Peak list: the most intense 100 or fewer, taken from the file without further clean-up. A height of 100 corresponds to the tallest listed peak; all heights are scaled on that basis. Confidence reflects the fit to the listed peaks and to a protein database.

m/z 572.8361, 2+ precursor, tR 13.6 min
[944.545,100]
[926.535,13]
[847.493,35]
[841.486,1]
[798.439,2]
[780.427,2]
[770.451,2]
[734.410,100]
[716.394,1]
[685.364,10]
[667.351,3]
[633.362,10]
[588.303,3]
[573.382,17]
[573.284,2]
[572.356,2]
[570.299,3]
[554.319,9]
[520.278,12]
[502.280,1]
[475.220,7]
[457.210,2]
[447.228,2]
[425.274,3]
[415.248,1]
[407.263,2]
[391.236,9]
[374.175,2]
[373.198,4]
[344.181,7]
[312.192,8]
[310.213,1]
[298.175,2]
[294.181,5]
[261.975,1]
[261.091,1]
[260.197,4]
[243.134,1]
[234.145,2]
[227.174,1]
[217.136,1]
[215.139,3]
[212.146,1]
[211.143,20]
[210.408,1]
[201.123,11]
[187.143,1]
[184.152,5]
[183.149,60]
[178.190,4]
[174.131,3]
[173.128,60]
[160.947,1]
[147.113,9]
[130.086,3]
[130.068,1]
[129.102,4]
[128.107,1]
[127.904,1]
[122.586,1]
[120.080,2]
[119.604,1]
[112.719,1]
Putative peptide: SLPITIEMLK
Reliability: 99%
Could also be: none
Modified residues: none
Chemical formula: C52H93N11O15S
Error: +0.3 ppm
Residues whose order the peaks leave open: S1-L2
Peak labels:
| m/z | ion |
|---|---|
| 734.410 | y(6) |
| 944.545 | y(8) |
| 173.128 | a(2) |
| 183.149 | LP-28 internal |
| 847.493 | y(7) |
| 211.143 | LP internal |
| 926.535 | y(8)-18 |
| 520.278 | y(4) |
| 201.123 | b(2) |
| 633.362 | y(5) |
| 147.113 | y(1) |
| 391.236 | y(3) |
| 554.319 | PITIE internal |
| 312.192 | PIT internal |
| 344.181 | TIE internal |
| 475.220 | TIEM internal |
| 184.152 | LP-28 internal isotope |
| 294.181 | PIT-18 internal |
| 260.197 | y(2) |
| 129.102 | y(1)-18 |
| 174.131 | a(2) isotope |
| 130.086 | y(1)-17 |
| 215.139 | IT internal |
| 425.274 | LPIT internal |
| 374.175 | IEM internal |
| 298.175 | b(3) |
| 187.143 | IT-28 internal |
| 243.134 | IE internal |
| 716.394 | y(6)-18 |
| 415.248 | y(7)-18^2 |
| 212.146 | LP internal isotope |
| 261.091 | EM internal |

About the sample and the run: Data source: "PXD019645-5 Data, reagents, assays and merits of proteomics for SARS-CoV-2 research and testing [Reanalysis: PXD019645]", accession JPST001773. Digest: trypsin. Which instrument? Orbitrap Fusion Lumos.